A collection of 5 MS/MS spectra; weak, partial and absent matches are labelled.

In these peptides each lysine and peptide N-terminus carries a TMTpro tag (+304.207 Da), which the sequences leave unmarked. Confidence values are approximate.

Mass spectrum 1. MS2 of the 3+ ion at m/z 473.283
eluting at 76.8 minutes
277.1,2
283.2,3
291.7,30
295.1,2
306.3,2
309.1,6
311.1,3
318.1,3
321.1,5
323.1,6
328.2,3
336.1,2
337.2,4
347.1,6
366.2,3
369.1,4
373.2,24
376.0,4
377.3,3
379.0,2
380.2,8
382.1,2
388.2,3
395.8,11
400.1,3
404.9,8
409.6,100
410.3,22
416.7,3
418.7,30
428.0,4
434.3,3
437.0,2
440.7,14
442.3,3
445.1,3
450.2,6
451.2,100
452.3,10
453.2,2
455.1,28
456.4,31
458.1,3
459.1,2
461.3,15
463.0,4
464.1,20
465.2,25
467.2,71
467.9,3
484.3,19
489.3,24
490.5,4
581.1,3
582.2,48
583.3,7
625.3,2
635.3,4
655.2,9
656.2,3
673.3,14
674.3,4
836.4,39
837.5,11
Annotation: y2^2 at 291.7, y3^2 at 373.2, b5-H2O^2 at 409.6, y4^2 at 416.7, b5^2 at 418.7, y1 at 451.2, y1 isotope at 452.3, a2 at 461.3, y5^2 at 465.2, prec-H2O^3 at 467.2, b6^2 at 484.3, b2 at 489.3, b2 isotope at 490.5, y2 at 582.2, y2 isotope at 583.3, b4 at 673.3, b4 isotope at 674.3, b5 at 836.4, b5 isotope at 837.5
Top hit: AIPSYMK
Match probability: 99%
Calculated mass: 1416.8296 Da; Explained intensity: 68%; Bonds covered: 5 of 6; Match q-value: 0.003; Protein: Serine/threonine-protein kinase 38 (STK38, Q15208); Measured neutral mass: 1416.827 Da; Order not fixed by the main ion series: A1-I2

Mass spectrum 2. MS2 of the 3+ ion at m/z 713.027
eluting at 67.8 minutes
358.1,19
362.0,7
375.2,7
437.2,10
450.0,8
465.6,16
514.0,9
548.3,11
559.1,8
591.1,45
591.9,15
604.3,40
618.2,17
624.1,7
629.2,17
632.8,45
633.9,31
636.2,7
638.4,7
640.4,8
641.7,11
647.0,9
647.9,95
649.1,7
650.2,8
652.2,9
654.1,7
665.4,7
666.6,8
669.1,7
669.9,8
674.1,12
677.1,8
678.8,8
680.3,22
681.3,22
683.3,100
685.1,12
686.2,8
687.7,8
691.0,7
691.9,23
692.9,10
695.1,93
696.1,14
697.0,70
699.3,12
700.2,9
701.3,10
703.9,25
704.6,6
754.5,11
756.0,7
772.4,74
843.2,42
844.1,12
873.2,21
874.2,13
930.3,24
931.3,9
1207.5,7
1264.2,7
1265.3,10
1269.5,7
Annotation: y7^2 at 358.1, b6^2 at 437.2, b10^2 at 591.1, y13^2 at 604.3, y6 at 618.2, b4 at 629.2, y14^2 at 632.8, b11^2 at 647.9, b12^2 at 683.3, y8 at 772.4, y9 at 843.2, y9 isotope at 844.1, b6 at 873.2, b6 isotope at 874.2, b7 at 930.3, b7 isotope at 931.3, y13 at 1207.5
Top hit: GPP[Oxidation]GPM[Oxidation]GPPGLAGPP[Oxidation]GESGR
Match probability: 35%
Measured neutral mass: 2136.059 Da

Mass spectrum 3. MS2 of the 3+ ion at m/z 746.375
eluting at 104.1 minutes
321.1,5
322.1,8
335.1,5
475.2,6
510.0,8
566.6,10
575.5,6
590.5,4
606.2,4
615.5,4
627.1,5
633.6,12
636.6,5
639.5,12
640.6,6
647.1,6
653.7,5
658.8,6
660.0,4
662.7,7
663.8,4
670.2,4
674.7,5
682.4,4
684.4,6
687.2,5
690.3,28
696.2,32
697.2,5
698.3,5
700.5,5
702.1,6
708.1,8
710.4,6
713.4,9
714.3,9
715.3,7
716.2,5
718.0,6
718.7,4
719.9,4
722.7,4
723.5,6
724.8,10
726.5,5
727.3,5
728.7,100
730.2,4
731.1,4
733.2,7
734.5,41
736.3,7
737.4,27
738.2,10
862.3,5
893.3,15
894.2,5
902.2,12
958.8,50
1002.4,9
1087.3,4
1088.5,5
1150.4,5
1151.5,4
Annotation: y3 at 322.1, b11-H2O^2 at 728.7, b5 at 862.3, b14^2 at 902.2, b15^2 at 958.8, b16^2 at 1002.4, b8 at 1150.4
Top hit: LEDAESSNPNLQSLLSTD
Match probability: 60%
Measured neutral mass: 2236.103 Da

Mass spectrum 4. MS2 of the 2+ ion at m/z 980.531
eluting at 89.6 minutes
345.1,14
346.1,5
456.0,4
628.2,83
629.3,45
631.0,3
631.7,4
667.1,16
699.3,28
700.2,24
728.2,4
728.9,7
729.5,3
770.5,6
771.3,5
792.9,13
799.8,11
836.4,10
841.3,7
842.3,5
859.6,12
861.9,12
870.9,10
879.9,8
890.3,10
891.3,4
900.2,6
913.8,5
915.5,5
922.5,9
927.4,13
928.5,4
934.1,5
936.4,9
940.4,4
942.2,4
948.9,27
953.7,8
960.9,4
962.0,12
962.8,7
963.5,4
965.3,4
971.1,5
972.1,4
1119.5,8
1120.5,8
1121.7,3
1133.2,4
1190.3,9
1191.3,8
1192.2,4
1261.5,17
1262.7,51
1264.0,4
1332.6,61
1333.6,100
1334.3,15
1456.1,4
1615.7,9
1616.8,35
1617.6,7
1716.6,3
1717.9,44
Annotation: y3 at 345.1, y6 at 628.2, y6 isotope at 629.3, y7 at 699.3, y9 at 841.3, y10 at 940.4, b8 at 1119.5, b10 at 1261.5, b11 at 1332.6, b14 at 1615.7
Top hit: TVESGLEVAAAPSVTPQ
Match probability: 99%
Calculated mass: 1959.0485 Da; Explained intensity: 31%; Bonds covered: 5 of 16; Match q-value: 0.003; Protein: Host cell factor 1 (HCFC1, P51610); Measured neutral mass: 1959.047 Da; Order not fixed by the main ion series: T1-E7, P12-V14, T15-Q17

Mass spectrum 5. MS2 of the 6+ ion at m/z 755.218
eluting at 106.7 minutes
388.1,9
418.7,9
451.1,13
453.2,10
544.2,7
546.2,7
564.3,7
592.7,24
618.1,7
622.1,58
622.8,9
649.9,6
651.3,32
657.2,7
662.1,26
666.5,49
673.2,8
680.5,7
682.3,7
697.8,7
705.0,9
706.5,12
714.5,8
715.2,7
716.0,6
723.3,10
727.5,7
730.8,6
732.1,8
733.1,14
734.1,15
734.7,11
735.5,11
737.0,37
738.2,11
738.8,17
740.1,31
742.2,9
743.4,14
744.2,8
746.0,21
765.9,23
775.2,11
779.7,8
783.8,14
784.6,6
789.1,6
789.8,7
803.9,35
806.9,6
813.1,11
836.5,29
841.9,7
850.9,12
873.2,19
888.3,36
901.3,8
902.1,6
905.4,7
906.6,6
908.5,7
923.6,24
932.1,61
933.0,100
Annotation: b4 at 735.5, y16^3 at 803.9, b5 at 836.5, b6 at 923.6
Top hit: SIDDTSNFDEFPESDILKPTVATSNHPETDYK isolated at M+1
Match probability: 70%
Measured neutral mass: 4525.264 Da (M+1 peak)

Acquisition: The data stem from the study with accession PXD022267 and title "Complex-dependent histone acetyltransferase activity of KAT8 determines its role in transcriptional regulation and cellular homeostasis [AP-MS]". The sample was taken from Homo sapiens. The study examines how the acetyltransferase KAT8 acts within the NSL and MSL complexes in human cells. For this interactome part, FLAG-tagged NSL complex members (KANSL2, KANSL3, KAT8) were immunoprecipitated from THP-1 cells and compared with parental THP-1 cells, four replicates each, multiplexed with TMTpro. Anti-FLAG M2 immunoprecipitation from THP-1 lysates, on-bead LysC/trypsin digestion, TMTpro 16-plex labelling, high-pH reversed-phase fractionation into superfractions; nanoAcquity UPLC, 50 cm EasySpray column, Orbitrap Fusion Lumos SPS-MS3. The sample: strain: THP-1; material: cells, anti-FLAG immunoprecipitate; treatment: anti-FLAG pull-down; mixed bait: parental, FLAG-KANSL2, FLAG-KANSL3, FLAG-KAT8. Proteins were subjected to digestion with trypsin. MS instrument: Orbitrap Fusion Lumos | fragmentation: CID. Fragment tolerance: 0.5 m/z.